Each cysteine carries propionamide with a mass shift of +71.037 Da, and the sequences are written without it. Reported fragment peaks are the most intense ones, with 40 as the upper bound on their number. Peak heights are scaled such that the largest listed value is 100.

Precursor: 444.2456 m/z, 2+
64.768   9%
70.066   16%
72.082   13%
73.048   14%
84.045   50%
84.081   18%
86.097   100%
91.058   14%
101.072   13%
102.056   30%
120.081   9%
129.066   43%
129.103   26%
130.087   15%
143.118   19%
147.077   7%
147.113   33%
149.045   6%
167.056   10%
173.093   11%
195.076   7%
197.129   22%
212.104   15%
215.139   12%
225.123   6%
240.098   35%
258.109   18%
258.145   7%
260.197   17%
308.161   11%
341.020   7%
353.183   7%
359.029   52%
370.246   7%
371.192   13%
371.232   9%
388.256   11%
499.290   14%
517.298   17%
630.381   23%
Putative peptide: EQLEQLK [fairly confident, 85%]
Calculated monoisotopic mass: 886.4760 Da
Neutral mass: 886.477 Da
Stretches of unproven order: E1-Q2
Marked peaks: 84.045 (immonium E-H2O), 84.081 (immonium K-NH3), 86.097 (immonium L/I), 101.072 (immonium Q), 102.056 (a_1), 129.103 (y_1-H2O), 130.087 (y_1-NH3), 147.113 (y_1), 240.098 (b_2-H2O), 258.109 (b_2), 260.197 (y_2), 353.183 (b_3-H2O), 370.246 (y_3-H2O), 371.192 (b_3), 371.232 (y_3-NH3), 388.256 (y_3), 499.290 (y_4-H2O), 517.298 (y_4), 630.381 (y_5)

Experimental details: The biological material was derived from Homo sapiens. Sample conditions: material: cerebral thrombus; clinical group: acute ischemic stroke with large vessel occlusion; treatment: mechanical thrombectomy; extract: gel portion 130-40 kDa, in-gel tryptic digest. Digestion of the proteins employed trypsin. MS instrument: Q Exactive | fragmentation: HCD.